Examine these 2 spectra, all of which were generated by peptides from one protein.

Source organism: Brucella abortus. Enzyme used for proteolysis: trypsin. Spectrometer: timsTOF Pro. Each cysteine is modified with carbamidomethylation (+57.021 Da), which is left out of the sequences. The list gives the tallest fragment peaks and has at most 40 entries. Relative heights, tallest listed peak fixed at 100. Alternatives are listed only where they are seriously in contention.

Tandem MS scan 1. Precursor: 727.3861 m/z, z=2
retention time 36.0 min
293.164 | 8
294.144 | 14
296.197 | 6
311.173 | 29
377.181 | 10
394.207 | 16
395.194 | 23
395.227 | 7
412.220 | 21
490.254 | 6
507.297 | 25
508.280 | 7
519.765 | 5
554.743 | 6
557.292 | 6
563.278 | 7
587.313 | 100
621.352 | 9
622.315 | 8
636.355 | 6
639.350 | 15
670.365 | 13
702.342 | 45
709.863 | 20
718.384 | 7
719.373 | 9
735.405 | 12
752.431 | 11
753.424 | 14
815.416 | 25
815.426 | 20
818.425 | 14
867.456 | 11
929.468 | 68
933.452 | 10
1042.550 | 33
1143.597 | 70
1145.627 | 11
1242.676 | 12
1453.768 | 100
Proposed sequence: NPVTINLDPSEVR [0.99]
Labelled peaks: 293.164 [b3-H2O]; 294.144 [b3-NH3]; 311.173 [b3]; 394.207 [b4-H2O]; 395.194 [b4-NH3]; 412.220 [b4]; 490.254 [y4]; 507.297 [b5-H2O]; 508.280 [b5-NH3]; 587.313 [y5]; 622.315 [b6-NH3]; 639.350 [b6]; 670.365 [y12^2+]; 702.342 [y6]; 718.384 [parent-H2O^2+]; 735.405 [b7-NH3]; 752.431 [b7]; 815.426 [y7]; 867.456 [b8]; 929.468 [y8]; 1042.550 [y9]; 1143.597 [y10]; 1242.676 [y11]; 1453.768 [parent]

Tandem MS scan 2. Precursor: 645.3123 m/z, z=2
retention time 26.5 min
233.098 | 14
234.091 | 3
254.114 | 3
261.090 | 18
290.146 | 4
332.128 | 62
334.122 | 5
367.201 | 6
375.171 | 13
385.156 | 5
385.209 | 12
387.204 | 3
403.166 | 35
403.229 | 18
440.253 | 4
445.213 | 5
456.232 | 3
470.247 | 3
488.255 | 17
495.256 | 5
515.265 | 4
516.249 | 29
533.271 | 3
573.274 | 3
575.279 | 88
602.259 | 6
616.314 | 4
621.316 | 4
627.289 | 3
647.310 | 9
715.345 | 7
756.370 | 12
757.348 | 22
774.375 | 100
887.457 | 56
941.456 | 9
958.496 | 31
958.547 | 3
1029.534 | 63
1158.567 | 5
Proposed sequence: MEAALQAGDLDR [0.99]
Labelled peaks: 233.098 [a2]; 261.090 [b2]; 290.146 [y2]; 332.128 [b3]; 375.171 [a4]; 385.156 [b4-H2O]; 385.209 [int. EAAL]; 403.166 [b4]; 403.229 [y3]; 488.255 [a5]; 515.265 [y10^2+]; 516.249 [b5]; 575.279 [y5]; 715.345 [b7]; 756.370 [y7-H2O]; 757.348 [y7-NH3]; 774.375 [y7]; 887.457 [y8]; 958.496 [y9]; 1029.534 [y10]; 1158.567 [y11]

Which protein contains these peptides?
Phage-related protein (BruAb1_1862, Q57B10).

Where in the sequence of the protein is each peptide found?
NPVTINLDPSEVR (15-27), MEAALQAGDLDR (383-394).

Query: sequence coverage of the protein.
A total of 25 of 458 residues (5%).